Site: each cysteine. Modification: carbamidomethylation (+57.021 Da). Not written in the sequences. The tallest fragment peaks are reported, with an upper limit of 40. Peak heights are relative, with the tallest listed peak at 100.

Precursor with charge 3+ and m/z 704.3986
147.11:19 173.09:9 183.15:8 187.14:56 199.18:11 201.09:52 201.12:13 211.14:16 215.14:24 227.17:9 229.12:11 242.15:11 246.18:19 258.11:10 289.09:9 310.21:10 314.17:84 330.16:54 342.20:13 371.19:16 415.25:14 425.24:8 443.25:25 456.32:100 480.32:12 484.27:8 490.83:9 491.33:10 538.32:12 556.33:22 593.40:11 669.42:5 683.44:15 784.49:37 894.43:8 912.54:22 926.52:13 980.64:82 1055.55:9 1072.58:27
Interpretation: TLDIILQELCQTNIPIVK, probability 99%
Modifications: only the fixed ones
Calculated mass: 2110.1708 Da
Error: +1.5 ppm
Explained intensity: 69%
Cleavages seen: 13 of 17
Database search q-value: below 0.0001
Species: Nezara viridula
Precursor neutral mass: 2110.174 Da
Order not fixed by the main ion series: T1-L2, Q7-E8, N13-I14, P15-I16
Ion assignments:
y1	147.11
y2	246.18
y4	456.32
y6	683.44
y7	784.49
y8	912.54
y9	1072.58
b2	215.14
b3	330.16
b4	443.25
b5	556.33
b6	669.42
b8	926.52
y9-NH3	1055.55
b4-H2O	425.24
b5-H2O	538.32
a2	187.14
a4	415.25
IP-CO internal	183.15
II-CO internal	199.18
LD-CO internal	201.12
IP internal	211.14
II internal	227.17
LD internal	229.12
LQ internal	242.15
QE internal	258.11
CQ internal	289.09
PIV internal	310.21
LDI internal	342.20
LQE internal	371.19
ILQE internal	484.27

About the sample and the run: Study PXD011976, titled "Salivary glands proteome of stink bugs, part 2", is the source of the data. This one is from Nezara viridula. Recorded for this sample: material: salivary glands; sex and stage: mature female; extract: soluble protein extract, trypsin digest. The protease used was trypsin. Measured on Q Exactive Plus.